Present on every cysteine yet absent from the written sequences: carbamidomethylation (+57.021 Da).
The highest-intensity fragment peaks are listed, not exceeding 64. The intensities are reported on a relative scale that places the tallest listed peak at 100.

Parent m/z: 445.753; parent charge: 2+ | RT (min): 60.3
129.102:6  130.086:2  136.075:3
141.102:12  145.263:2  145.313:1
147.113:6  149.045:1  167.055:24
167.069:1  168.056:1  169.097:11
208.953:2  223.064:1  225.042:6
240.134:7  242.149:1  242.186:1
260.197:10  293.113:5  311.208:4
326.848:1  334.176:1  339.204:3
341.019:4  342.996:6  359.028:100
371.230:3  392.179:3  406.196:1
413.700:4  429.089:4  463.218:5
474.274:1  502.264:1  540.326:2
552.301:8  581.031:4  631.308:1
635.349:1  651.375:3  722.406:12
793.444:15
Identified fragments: none made
Best match: none found

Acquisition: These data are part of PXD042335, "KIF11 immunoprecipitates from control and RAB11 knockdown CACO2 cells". The sample was obtained from Homo sapiens. Enzymatic digestion was performed using trypsin. Mass spectrometer Q Exactive HF, fragmentation HCD.